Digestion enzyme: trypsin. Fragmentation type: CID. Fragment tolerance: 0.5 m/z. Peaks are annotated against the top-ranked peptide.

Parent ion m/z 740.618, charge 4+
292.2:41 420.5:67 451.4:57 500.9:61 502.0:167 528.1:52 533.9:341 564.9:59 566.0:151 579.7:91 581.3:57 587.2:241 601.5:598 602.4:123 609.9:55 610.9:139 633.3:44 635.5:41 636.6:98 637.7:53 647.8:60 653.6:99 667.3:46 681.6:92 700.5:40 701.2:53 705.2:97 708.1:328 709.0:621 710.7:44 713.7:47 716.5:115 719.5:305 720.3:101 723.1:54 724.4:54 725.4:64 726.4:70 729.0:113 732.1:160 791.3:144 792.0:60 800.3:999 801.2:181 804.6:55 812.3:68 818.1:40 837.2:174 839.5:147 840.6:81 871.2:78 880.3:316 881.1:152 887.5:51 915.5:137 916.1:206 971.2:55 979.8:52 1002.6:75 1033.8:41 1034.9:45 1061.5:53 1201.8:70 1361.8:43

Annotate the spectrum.
| m/z | ion |
|---|---|
| 451.4 | y1+ |
| 579.7 | y4++ |
| 800.3 | y8++ |
| 533.9 | y8+++ |
| 880.3 | y9++ |
| 587.2 | y9+++ |
| 915.5 | y10++ |
| 610.9 | y10+++ |
| 653.6 | y11+++ |
| 839.5 | b4+ |
| 1002.6 | b5+ |
| 502.0 | b5++ |
| 566.0 | b6++ |
| 601.5 | b7++ |
| 681.6 | b8++ |
| 708.1 | y12+++ or b3+ |
| 791.3 | y8-H2O++ or y8-NH3++ |
| 840.6 | b4+ isotope |

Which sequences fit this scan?
(tmtpro)-ENC(cam)MYQAC(cam)PTQDC(cam)NK(tmtpro)K(tmtpro) (firm)

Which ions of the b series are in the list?
b4, b5, b6, b7 and b8.